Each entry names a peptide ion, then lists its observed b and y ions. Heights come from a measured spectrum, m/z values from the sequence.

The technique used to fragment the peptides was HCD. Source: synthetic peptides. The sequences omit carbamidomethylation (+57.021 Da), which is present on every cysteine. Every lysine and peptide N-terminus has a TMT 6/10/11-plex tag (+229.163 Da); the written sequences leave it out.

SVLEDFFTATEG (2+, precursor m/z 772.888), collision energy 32
205.082/5 [y2+]
306.130/11 [y3+]
317.202/3 [b1+]
416.271/9 [b2+]
529.355/9 [b3+]
658.397/16 [b4+]
773.424/100 [b5+]
920.493/71 [b6+]
1067.561/35 [b7+]
1168.609/10 [b8+]
1239.646/4 [b9+]

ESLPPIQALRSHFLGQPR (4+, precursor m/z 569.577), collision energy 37
175.119/2 [y1+]
272.172/4 [y2+]
359.213/4 [b1+]
446.245/30 [b2+]
457.252/12 [y4+]
540.642/3 [y14+++]
549.302/1 [y9++]
559.329/100 [b3+]
570.336/13 [y5+]
572.993/10 [y15+++]
605.844/5 [y10++]
641.362/20 [y11++]
656.382/2 [b4+]
667.903/1 [b10++]
705.392/56 [y12++]
711.419/3 [b11++]
717.404/6 [y6+]
753.434/2 [b5+]
761.934/21 [y13++]
779.949/8 [b12++]
810.460/50 [y14++]
854.463/2 [y7+]
858.986/5 [y15++]
866.518/3 [b6+]
941.495/4 [y8+]

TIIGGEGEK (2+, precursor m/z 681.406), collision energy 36
331.218/61 [b1+]
376.276/54 [y1+]
444.302/92 [b2+]
505.318/5 [y2+]
557.386/55 [b3+]
562.340/47 [y3+]
614.407/19 [b4+]
671.429/8 [b5+]
691.382/8 [y4+]
748.404/21 [y5+]
800.472/25 [b6+]
805.425/100 [y6+]
857.493/5 [b7+]
918.509/73 [y7+]
986.536/25 [b8+]
1031.593/39 [y8+]